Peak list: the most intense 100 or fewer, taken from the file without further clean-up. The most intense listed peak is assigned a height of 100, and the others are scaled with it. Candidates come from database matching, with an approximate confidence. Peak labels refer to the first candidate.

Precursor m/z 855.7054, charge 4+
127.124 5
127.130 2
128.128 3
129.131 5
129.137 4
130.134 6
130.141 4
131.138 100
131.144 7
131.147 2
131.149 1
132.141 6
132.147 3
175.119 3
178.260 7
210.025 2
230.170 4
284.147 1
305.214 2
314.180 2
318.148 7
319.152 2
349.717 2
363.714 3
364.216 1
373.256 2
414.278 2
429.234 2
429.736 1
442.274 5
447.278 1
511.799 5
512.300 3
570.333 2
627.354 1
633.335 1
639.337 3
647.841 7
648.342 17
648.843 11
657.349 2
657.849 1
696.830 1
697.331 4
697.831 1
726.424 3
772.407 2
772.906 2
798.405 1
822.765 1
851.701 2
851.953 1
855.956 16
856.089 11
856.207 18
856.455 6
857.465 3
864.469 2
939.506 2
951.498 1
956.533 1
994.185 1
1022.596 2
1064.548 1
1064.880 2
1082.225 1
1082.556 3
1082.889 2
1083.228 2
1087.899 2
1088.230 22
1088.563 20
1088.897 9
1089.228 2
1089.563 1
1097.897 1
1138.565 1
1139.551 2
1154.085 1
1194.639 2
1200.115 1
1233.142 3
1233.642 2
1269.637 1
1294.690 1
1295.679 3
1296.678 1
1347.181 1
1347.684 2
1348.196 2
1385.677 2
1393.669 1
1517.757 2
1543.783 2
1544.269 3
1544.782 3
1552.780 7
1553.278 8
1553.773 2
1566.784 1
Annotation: 175.119 (y1), 447.278 (y5^2), 1022.596 (y6), 511.799 (y6^2), 1194.639 (y8), 772.407 (y11^2), 442.274 (b1), 570.333 (b2), 627.354 (b3), 314.180 (b3^2), 726.424 (b4), 363.714 (b4^2), 429.234 (b5^2), 956.533 (b6), 939.506 (b6-17), 414.278 (a1), 305.214 (tag ion), 127.124 (reporter ion), 127.130 (reporter ion), 128.128 (reporter ion), 129.131 (reporter ion), 129.137 (reporter ion), 130.134 (reporter ion), 130.141 (reporter ion), 131.138 (reporter ion), 131.144 (reporter ion), 131.147 (reporter ion), 131.149 (reporter ion), 132.141 (reporter ion), 132.147 (reporter ion), 364.216 (b4^2 iso1), 429.736 (b5^2 iso1), 512.300 (y6^2 iso1), 772.906 (y11^2 iso1)
Suggested sequence: [+304.2071]-HQGVMVGMGQK[+304.2071]DSYVGDEAQSK[+304.2071]R (confidence 99%)
Calculated mass: 3418.7907 Da | Share of listed intensity explained: 43% | Measured neutral mass: 3418.792 Da | Residues whose order the peaks leave open: G7-D12, S13-V15, G16-D17, A19-K22

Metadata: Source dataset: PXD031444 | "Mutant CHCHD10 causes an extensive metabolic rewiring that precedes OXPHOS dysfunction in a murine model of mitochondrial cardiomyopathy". Biological source: Mus musculus. Sample conditions: material: heart. Protein cleavage by trypsin. Instrument and fragmentation method: Orbitrap Fusion Lumos, HCD.